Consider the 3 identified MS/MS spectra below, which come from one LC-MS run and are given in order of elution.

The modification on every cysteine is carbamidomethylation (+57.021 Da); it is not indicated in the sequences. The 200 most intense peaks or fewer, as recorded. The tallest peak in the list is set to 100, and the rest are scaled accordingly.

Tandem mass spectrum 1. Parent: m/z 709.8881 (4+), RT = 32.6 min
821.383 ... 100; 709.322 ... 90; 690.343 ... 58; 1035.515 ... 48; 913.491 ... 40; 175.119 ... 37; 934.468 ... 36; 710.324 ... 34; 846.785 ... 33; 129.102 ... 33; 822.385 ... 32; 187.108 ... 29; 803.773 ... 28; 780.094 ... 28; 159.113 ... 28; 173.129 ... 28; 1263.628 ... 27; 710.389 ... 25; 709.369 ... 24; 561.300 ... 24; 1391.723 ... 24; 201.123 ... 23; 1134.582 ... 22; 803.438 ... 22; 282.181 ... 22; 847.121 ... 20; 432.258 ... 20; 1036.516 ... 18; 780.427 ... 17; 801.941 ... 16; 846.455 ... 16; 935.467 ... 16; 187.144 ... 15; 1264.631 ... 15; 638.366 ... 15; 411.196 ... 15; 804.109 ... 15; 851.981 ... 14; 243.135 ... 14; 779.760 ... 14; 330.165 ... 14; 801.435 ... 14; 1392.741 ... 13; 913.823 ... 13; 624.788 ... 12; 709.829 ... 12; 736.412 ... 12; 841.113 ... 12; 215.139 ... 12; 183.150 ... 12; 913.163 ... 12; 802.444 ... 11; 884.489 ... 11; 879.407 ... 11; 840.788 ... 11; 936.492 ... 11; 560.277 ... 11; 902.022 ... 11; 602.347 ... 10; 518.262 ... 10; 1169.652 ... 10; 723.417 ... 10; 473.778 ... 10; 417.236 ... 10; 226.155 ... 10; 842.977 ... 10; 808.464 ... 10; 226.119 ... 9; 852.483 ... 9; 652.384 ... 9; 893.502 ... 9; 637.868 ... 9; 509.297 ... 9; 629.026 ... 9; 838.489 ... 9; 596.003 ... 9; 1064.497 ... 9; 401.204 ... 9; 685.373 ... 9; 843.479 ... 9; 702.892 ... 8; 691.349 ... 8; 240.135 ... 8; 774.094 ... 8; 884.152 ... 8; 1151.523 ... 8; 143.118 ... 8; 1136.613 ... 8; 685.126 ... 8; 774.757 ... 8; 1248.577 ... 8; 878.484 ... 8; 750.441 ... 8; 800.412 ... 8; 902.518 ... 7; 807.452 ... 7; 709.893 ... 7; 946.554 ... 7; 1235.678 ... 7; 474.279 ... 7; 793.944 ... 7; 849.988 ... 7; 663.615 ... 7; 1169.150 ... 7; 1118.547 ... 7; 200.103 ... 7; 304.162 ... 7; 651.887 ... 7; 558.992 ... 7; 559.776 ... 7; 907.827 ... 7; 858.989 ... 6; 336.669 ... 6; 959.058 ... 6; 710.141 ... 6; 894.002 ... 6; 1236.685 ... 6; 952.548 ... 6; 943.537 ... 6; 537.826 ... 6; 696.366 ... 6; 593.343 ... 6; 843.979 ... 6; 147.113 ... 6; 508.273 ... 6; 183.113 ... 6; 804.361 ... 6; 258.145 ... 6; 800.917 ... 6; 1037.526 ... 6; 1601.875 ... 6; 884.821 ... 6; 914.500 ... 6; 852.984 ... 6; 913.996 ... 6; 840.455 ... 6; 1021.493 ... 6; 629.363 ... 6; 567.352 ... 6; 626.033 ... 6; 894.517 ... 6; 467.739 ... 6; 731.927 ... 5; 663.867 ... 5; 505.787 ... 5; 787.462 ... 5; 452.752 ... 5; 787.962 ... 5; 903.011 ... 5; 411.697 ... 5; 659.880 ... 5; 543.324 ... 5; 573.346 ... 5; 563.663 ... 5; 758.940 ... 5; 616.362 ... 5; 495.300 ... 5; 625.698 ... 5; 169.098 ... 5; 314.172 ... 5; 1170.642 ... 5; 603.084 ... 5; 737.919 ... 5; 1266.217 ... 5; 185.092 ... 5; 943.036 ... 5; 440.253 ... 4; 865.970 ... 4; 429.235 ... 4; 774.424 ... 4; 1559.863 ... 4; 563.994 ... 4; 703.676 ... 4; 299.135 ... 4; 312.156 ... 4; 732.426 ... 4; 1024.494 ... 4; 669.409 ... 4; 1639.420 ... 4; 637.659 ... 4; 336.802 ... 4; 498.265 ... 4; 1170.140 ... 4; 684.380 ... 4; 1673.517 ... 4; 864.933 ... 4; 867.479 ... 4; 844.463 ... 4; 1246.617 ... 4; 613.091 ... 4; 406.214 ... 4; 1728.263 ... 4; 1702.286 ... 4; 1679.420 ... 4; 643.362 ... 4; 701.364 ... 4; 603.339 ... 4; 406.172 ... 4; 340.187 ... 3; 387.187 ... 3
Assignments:
ion	m/z
y1 +R	175.119
y2 +E	304.162
y3 +K	432.258
y4 +E	561.300
y5 +E	690.343
y6 +M	821.383
y6^2+	411.196
y7 +I	934.468
y7^2+	467.739
y8 +T	1035.515
y8^2+	518.262
y9 +V	1134.582
y10 +E	1263.628
y11 +K	1391.723
y11^2+	696.366
y13 +PI	1601.875
y13^2+	801.435
y19^3+	779.760
y20^3+ +A	803.438
y21^3+ +E	846.455
y22^3+ +I	884.152
y23^3+ +S	913.163
y23^4+	685.126
b2 +VS	187.108
b4 +IE	429.235
b9^2+	505.787
b11 +PQ	1235.678
b13^2+ +PI	723.417
b14^2+ +K	787.462
b15^2+ +E	851.981
y5-H2O^2+	336.669
y6-NH3	804.361
b2-H2O	169.098
b3-H2O	282.181
b15-H2O^2+	842.977
b17-H2O^2+	943.036
a2	159.113
precursor^4+	709.893
internal-SI-CO	173.129
internal-SI-H2O	183.113
internal-TI-CO	187.144
internal-SI	201.123
internal-TI	215.139
internal-PQ	226.119
internal-PK	226.155
internal-KE-H2O	240.135
internal-IE	243.135
internal-KE	258.145
internal-SIE-H2O	312.156
internal-IEA	314.172
internal-SIE	330.165
internal-EEK	387.187
internal-SIEA	401.204
internal-PIKEV	567.352
internal-PKREPQ	736.412
y6^2+ isotope	411.697
y23^4+ isotope	685.373
y5 isotope	691.349
precursor^4+ isotope	710.141
y19^3+ isotope	780.094
y19^3+ 2nd isotope	780.427
b14^2+ isotope	787.962
y13^2+ isotope	801.941
y13^2+ 2nd isotope	802.444
y20^3+ isotope	803.773
y20^3+ 2nd isotope	804.109
y6 isotope	822.385
b15-H2O^2+ isotope	843.479
b15-H2O^2+ 2nd isotope	843.979
y21^3+ isotope	846.785
y21^3+ 2nd isotope	847.121
b15^2+ isotope	852.483
b15^2+ 2nd isotope	852.984
y22^3+ isotope	884.489
y22^3+ 2nd isotope	884.821
y7 isotope	935.467
b17-H2O^2+ isotope	943.537
y8 isotope	1036.516
y8 2nd isotope	1037.526
b11 isotope	1236.685
y10 isotope	1264.631
ID: VSIEAPKREPQPIKEVTIMEEKER (99%)
Calculated monoisotopic mass: 2835.5164 Da
Matched intensity: 56%
Source protein: Titin (TTN, Q8WZ42)

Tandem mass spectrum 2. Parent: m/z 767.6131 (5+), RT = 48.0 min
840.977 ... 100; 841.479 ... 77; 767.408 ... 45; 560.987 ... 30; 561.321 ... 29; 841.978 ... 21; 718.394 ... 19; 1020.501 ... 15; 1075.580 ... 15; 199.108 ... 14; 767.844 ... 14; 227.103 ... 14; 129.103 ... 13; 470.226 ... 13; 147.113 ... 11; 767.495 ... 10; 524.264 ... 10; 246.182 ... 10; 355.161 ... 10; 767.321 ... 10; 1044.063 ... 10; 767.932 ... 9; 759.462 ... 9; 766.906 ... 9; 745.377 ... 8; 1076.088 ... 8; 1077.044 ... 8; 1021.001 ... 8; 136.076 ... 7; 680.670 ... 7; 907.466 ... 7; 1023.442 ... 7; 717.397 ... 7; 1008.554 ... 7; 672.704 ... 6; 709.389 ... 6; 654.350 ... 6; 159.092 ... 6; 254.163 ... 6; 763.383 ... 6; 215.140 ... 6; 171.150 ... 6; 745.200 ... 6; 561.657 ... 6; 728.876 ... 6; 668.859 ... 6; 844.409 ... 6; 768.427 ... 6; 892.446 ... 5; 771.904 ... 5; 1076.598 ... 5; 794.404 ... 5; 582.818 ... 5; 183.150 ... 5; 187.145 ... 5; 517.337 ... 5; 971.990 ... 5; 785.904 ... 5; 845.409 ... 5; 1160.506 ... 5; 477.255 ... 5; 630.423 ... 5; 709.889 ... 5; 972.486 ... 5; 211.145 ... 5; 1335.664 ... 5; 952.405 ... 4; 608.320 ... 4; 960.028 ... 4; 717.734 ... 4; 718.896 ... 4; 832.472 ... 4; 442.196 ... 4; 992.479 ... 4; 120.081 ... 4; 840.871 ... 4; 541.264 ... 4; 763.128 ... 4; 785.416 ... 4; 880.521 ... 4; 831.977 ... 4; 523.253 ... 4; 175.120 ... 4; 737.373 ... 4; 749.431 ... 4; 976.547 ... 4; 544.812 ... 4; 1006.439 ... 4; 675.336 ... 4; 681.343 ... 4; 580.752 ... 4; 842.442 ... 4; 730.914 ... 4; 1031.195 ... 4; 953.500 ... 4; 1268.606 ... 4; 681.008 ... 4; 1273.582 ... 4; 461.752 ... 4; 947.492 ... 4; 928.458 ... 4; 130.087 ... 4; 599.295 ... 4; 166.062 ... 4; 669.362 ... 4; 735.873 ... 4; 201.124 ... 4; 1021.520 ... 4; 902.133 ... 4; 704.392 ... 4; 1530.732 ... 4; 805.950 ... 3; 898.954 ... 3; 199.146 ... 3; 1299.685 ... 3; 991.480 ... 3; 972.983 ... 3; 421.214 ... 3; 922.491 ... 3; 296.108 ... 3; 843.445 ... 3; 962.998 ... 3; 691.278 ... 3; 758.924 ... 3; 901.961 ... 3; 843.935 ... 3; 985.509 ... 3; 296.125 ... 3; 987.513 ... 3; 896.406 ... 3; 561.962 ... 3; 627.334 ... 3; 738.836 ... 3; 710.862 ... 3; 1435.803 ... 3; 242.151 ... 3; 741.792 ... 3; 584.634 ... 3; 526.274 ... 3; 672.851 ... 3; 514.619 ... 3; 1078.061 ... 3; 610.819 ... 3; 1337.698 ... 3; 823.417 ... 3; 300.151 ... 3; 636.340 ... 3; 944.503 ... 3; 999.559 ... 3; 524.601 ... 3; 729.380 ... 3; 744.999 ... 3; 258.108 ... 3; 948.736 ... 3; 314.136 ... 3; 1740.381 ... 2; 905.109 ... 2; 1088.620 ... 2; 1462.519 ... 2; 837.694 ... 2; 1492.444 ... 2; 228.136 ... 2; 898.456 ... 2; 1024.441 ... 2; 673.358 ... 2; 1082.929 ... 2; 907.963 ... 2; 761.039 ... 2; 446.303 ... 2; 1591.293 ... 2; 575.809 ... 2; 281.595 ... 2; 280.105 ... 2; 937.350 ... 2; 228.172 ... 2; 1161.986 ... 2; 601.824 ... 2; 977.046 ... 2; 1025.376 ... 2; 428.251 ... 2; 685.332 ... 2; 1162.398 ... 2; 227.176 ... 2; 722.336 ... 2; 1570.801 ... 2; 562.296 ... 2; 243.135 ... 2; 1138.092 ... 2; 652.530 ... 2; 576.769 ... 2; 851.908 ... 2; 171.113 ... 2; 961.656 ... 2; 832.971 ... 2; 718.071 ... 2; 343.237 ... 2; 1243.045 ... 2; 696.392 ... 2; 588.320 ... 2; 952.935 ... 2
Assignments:
ion	m/z
y1 +K	147.113
y2 +V	246.182
y4 +TV	446.303
y5 +A	517.337
y6 +I	630.423
y7 +E	759.462
y14^2+	840.977
y14^3+	560.987
y17^2+ +GVD	976.547
y19^2+ +PT	1075.580
y19^3+	717.397
y25^3+	947.492
b2 +IP	211.145
b6	654.350
b8 +LL	880.521
b14^2+	785.416
b15^2+ +N	842.442
b15^3+	561.962
b20^2+	1077.044
y1-H2O	129.103
y1-NH3	130.087
y2-H2O	228.172
y4-NH3^2+	215.140
y14-H2O^2+	831.977
b6-H2O	636.340
b7-H2O	749.431
b12-NH3^2+	672.851
a2	183.150
precursor^5+	767.408
internal-PEQ	355.161
internal-QSVL	428.251
internal-PEQS	442.196
internal-PTGVD	470.226
internal-PEQSV	541.264
internal-PRPEQ	608.320
internal-PRPEQW	794.404
imm. W	159.092
y14^3+ isotope	561.321
y14^3+ 2nd isotope	561.657
b15^3+ isotope	562.296
b12-NH3^2+ isotope	673.358
y19^3+ isotope	717.734
y19^3+ 2nd isotope	718.071
y14-H2O^2+ isotope	832.472
y14-H2O^2+ 2nd isotope	832.971
y14^2+ isotope	841.479
y14^2+ 2nd isotope	841.978
y17^2+ isotope	977.046
y19^2+ isotope	1076.088
y19^2+ 2nd isotope	1076.598
ID: IPEQSVLLLHACAHNPTGVDPRPEQWKEIATVVK selected as M+1 (90%)
Calculated monoisotopic mass: 3832.0094 Da
Matched intensity: 46%
Source protein: Aspartate aminotransferase, mitochondrial (GOT2, P00505)

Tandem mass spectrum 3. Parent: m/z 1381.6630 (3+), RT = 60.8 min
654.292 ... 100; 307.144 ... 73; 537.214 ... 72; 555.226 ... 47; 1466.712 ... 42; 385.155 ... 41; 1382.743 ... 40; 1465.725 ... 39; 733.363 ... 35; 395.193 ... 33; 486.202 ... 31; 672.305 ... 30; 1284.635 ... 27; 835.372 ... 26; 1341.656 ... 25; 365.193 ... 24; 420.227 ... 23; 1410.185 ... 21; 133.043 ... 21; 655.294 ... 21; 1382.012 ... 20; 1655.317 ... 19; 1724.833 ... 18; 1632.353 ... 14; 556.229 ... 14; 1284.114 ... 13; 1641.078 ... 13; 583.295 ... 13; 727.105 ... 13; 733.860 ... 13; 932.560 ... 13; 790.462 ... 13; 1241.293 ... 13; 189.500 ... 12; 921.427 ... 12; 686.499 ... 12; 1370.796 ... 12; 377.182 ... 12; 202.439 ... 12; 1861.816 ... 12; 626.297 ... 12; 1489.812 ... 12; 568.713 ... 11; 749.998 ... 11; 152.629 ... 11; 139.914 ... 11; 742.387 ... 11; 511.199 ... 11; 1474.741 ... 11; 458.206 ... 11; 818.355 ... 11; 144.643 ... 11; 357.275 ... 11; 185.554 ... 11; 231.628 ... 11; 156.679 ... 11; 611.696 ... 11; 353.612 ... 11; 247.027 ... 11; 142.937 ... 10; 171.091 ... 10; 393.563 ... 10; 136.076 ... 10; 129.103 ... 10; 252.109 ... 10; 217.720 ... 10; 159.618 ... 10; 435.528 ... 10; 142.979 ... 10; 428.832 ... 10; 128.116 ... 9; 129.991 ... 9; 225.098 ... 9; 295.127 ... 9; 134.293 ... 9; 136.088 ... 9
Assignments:
ion	m/z
y2 +CK	307.144
y3 +I	420.227
y4 +Y	583.295
y12	1465.725
y12^2+	733.363
y23^2+	1284.114
b3 +[-17.0265]-QLC	385.155
b4 +T	486.202
b6 +SV	672.305
b7 +Y	835.372
y1-H2O	129.103
b5-H2O	555.226
b6-H2O	654.292
a4	458.206
internal-IHN	365.193
imm. C(cam)	133.043
imm. Y	136.076
b5-H2O isotope	556.229
b6-H2O isotope	655.294
y12^2+ isotope	733.860
ID: [-17.0265]-QLCTSVYYTIIHNPNGSGTFIVNDPQREDSGLYICK (90%)
Calculated monoisotopic mass: 4141.9514 Da
Matched intensity: 42%
Source protein: Titin (TTN, Q8WZ42)

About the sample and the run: Sampled organism(s): Homo sapiens. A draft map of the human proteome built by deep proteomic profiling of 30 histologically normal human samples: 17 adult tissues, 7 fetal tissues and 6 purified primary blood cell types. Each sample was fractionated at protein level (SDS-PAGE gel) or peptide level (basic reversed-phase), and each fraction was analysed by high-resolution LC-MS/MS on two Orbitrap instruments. Sample details: clinical group: histologically normal; time: fetal; material: heart; extract: basic reversed-phase peptide fractionation; method: basic reversed-phase fractionation, LTQ Orbitrap Elite; fraction: 20. The proteins underwent trypsin digestion. MS/MS fragmentation: HCD.